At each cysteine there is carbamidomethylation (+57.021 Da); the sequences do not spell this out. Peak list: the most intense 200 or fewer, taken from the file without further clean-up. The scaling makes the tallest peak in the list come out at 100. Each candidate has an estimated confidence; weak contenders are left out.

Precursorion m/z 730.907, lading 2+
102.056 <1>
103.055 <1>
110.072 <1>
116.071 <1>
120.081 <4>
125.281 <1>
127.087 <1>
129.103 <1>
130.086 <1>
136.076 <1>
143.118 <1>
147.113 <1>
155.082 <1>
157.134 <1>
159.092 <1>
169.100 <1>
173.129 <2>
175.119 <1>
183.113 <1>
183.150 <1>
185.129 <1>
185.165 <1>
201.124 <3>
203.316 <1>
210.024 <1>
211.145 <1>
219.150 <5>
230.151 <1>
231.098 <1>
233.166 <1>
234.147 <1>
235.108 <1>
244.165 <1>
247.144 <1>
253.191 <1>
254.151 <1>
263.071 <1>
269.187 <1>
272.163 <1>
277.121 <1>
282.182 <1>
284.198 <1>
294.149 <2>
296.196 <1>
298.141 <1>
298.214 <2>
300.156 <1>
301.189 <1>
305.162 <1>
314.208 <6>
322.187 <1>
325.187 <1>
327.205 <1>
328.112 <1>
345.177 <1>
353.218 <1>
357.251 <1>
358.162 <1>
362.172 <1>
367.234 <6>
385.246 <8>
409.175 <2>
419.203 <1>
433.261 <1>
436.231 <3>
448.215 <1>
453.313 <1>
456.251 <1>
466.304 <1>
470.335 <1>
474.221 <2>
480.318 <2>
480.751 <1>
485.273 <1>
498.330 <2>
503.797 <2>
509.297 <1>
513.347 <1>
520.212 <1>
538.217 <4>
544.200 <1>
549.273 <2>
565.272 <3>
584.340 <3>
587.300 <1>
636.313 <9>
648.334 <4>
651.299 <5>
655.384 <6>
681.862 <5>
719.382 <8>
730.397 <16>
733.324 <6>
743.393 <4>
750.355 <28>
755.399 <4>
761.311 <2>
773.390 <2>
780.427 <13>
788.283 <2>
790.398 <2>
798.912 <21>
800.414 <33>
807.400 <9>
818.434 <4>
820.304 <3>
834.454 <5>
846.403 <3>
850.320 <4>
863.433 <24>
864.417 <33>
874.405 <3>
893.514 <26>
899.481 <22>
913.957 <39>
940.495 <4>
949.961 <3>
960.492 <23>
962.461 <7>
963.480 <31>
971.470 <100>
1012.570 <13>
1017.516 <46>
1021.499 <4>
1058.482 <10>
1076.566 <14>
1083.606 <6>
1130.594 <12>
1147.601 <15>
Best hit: SILALVGGVLEDM(ox)K
Chance of being right: 99%
Modifications: oxidation on M13; Elemental formula: C64H113N15O21S; Theoretical neutral mass: 1459.7956 Da; Cleavages seen: 11 of 13; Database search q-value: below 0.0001; Order not fixed by the main ion series: S1-I2, G8-V9
Identified fragments: 102.056 (imm E), 129.103 (y1-H2O), 130.086 (y1-NH3), 147.113 (y1), 173.129 (a2), 183.113 (b2-H2O), 201.124 (b2), 230.151 (y2-CH4SO), 277.121 (y2-NH3), 284.198 (internal ALV), 294.149 (y2), 296.196 (b3-H2O), 298.214 (internal ILA), 314.208 (b3), 327.205 (internal LVGG), 345.177 (y3-CH4SO), 357.251 (a4), 358.162 (internal LED), 367.234 (b4-H2O), 385.246 (b4), 409.175 (y3), 470.335 (a5), 474.221 (y4-CH4SO), 480.318 (b5-H2O), 498.330 (b5), 520.212 (y4-H2O), 538.217 (y4), 587.300 (y5-CH4SO), 651.299 (y5), 743.393 (y7-CH4SO), 800.414 (y8-CH4SO), 807.400 (y7), 846.403 (y8-H2O), 864.417 (y8), 899.481 (y9-CH4SO), 963.480 (y9), 1012.570 (y10-CH4SO), 1076.566 (y10), 1083.606 (y11-CH4SO), 1147.601 (y11)

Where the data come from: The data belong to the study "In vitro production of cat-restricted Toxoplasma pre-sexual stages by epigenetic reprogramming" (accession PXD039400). Organisms in this study: Homo sapiens and Toxoplasma gondii RH. Conditions of this sample: strain: RH AP2XII-1 mAID / AP2XI-2 mAID; material: infected human foreskin fibroblast cells; genotype: AP2XII-1 and AP2XI-2 conditional double knockdown (auxin-inducible degron); treatment: indole-3-acetic acid (AP2 depletion); time: 48 h; medium: DMEM with 10% fetal bovine serum. The peptides result from digestion with trypsin. Note that the instrument was Q Exactive HF.